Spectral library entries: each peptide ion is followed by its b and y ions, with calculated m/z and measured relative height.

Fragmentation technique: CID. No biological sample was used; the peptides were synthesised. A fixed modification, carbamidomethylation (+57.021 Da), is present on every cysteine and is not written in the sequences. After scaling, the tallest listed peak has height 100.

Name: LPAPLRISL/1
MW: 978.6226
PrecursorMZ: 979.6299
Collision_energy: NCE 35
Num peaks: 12
282.181 1 b3
332.218 1 y3
379.234 2 b4
488.319 3 y4
492.318 2 b5
601.403 1 y5
648.419 28 b6
698.456 27 y6
761.503 7 b7
769.493 20 y7
848.535 21 b8
866.546 100 y8

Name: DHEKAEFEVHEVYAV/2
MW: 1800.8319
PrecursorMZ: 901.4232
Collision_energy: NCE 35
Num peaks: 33
253.093 1 b2
352.187 2 y3
382.136 5 b3
429.193 2 b7²⁺
451.255 1 y4
473.237 1 y8²⁺
510.231 2 b4
543.249 2 b9²⁺
580.298 5 y5
581.268 8 b5
611.778 7 b10²⁺
676.299 25 b11²⁺
710.310 8 b6
717.357 17 y6
725.833 51 b12²⁺
775.380 2 y13²⁺
807.365 56 b13²⁺
816.425 7 y7
842.884 100 b14²⁺
843.910 34 y14²⁺
857.379 10 b7
945.468 3 y8
986.421 8 b8
1085.490 17 b9
1092.536 4 y9
1221.579 2 y10
1222.549 6 b10
1292.616 4 y11
1351.591 5 b11
1420.711 4 y12
1450.660 6 b12
1549.753 2 y13
1613.723 1 b13

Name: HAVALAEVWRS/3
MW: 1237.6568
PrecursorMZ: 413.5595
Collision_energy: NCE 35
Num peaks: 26
190.108 1 b4²⁺
209.103 1 b2
224.619 2 y3²⁺
246.650 3 b5²⁺
262.151 13 y2
274.153 29 y4²⁺
282.169 31 b6²⁺
308.172 2 b3
338.674 18 y5²⁺
346.690 45 b7²⁺
374.193 15 y6²⁺
379.209 46 b4
396.224 88 b8²⁺
430.735 1 y7²⁺
448.230 100 y3
466.253 1 y8²⁺
489.264 6 b9²⁺
492.293 35 b5
547.299 38 y4
551.306 1 y10²⁺
563.330 34 b6
567.314 87 b10²⁺
676.341 13 y5
692.373 59 b7
747.378 2 y6
791.441 3 b8

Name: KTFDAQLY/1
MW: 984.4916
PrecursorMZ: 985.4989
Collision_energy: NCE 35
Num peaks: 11
295.165 1 y2
377.218 2 b3
423.224 1 y3
492.245 22 b4
494.261 1 y4
563.282 12 b5
609.288 1 y5
691.341 23 b6
756.356 2 y6
804.425 100 b7
857.404 3 y7

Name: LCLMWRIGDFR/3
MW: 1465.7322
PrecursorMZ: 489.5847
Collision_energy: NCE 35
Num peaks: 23
175.119 1 y1
219.111 1 y3²⁺
274.122 24 b2
304.164 1 y5²⁺
322.187 52 y2
382.214 4 y6²⁺
387.206 8 b3
430.717 5 b6²⁺
437.214 1 y3
475.254 10 y7²⁺
494.236 1 y4
515.770 1 b8²⁺
518.247 2 b4
540.774 36 y8²⁺
573.283 28 b9²⁺
597.316 100 y9²⁺
607.320 3 y5
646.818 1 b10²⁺
677.331 47 y10²⁺
704.326 1 b5
860.427 1 b6
973.511 1 b7
1030.532 1 b8

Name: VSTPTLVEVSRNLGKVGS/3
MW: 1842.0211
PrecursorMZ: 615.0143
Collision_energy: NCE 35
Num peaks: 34
187.108 2 b2
224.132 1 y5²⁺
262.140 1 y3
288.155 1 b3
337.695 1 y7²⁺
385.208 1 b4
390.235 1 y4
447.256 4 y5
459.262 2 y9²⁺
486.256 1 b5
508.796 4 y10²⁺
560.340 2 y6
573.317 6 y11²⁺
585.330 3 b11²⁺
599.340 2 b6
622.852 6 y12²⁺
642.351 3 b12²⁺
674.383 3 y7
679.394 5 y13²⁺
698.408 1 b7
698.893 1 b13²⁺
727.404 1 b14²⁺
729.917 5 y14²⁺
778.444 100 y15²⁺
791.452 1 b15²⁺
827.451 1 b8
828.968 77 y16²⁺
840.986 1 b16²⁺
869.497 3 b17²⁺
872.484 27 y17²⁺
917.516 1 y9
926.519 1 b9
1013.551 1 b10
1016.585 1 y10

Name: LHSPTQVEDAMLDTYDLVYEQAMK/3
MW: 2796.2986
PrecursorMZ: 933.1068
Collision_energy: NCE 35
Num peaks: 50
268.645 1 b5²⁺
278.153 2 y2
338.182 1 b3
349.190 6 y3
382.208 1 b7²⁺
385.181 1 y6²⁺
434.715 1 y7²⁺
435.235 1 b4
446.730 1 b8²⁺
477.249 13 y4
491.257 1 y8²⁺
504.243 6 b9²⁺
536.283 1 b5
539.762 3 b10²⁺
548.771 1 y9²⁺
605.282 4 b11²⁺
606.292 27 y5
630.302 1 y10²⁺
661.824 11 b12²⁺
664.341 3 b6
719.338 8 b13²⁺
738.340 1 y12²⁺
763.410 4 b7
769.355 100 y6
769.861 100 b14²⁺
794.882 5 y13²⁺
851.393 30 b15²⁺
860.402 2 y14²⁺
868.423 40 y7
892.452 7 b8
895.921 2 y15²⁺
981.507 17 y8
1007.479 12 b9
1067.490 1 y18²⁺
1078.516 10 b10
1096.514 75 b19²⁺
1096.534 75 y9
1182.043 1 y20²⁺
1209.557 10 b11
1259.598 16 y10
1260.584 42 b22²⁺
1322.641 7 b12
1360.645 6 y11
1437.668 3 b13
1475.672 10 y12
1538.716 1 b14
1588.756 4 y13
1701.779 1 b15
1719.797 1 y14
1816.806 1 b16

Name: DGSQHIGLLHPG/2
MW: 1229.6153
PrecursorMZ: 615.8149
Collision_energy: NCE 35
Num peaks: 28
173.056 2 b2
173.092 2 y2
260.088 2 b3
297.174 1 y6²⁺
310.151 9 y3
348.159 3 b7²⁺
388.146 2 b4
422.245 12 y8²⁺
423.235 9 y4
461.243 3 b9²⁺
486.275 7 y9²⁺
525.205 20 b5
529.773 75 b10²⁺
529.791 75 y10²⁺
536.319 12 y5
558.301 100 y11²⁺
578.299 43 b11²⁺
593.341 66 y6
638.289 36 b6
695.311 6 b7
706.425 20 y7
808.395 10 b8
843.484 20 y8
921.479 36 b9
971.542 3 y9
1058.538 82 b10
1058.574 82 y10
1115.596 1 y11

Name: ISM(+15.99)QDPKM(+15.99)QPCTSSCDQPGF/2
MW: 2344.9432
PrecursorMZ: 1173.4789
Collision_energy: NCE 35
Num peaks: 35
348.159 1 b3
448.219 7 y4
476.217 3 b4
563.246 3 y5
591.244 62 b5
688.297 2 b6
723.277 4 y6
725.312 1 b12²⁺
768.828 1 b13²⁺
810.309 8 y7
812.344 1 b14²⁺
816.392 4 b7
829.834 1 y14²⁺
878.360 47 y15²⁺
892.360 3 b15²⁺
897.341 5 y8
949.873 11 b16²⁺
963.427 10 b8
998.388 10 y9
1062.429 6 b18²⁺
1073.421 20 y18²⁺
1091.486 60 b9
1116.937 7 y19²⁺
1158.419 4 y10
1188.539 2 b10
1255.472 55 y11
1348.569 6 b11
1383.530 8 y12
1449.617 10 b12
1530.566 4 y13
1536.649 16 b13
1623.681 7 b14
1755.714 100 y15
1898.739 20 b16
1998.799 1 y17

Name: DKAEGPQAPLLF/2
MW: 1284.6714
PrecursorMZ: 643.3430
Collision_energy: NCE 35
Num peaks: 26
244.129 1 b2
279.170 14 y2
299.645 1 b6²⁺
315.166 2 b3
363.674 1 b7²⁺
392.254 1 y3
399.193 1 b8²⁺
444.209 13 b4
447.719 1 b9²⁺
489.307 40 y4
501.230 6 b5
504.261 3 b10²⁺
560.803 100 b11²⁺
585.830 1 y11²⁺
598.283 1 b6
688.403 1 y6
726.342 11 b7
785.456 8 y7
797.379 46 b8
842.477 19 y8
894.432 1 b9
971.520 4 y9
1007.516 29 b10
1042.557 4 y10
1120.600 9 b11
1170.652 1 y11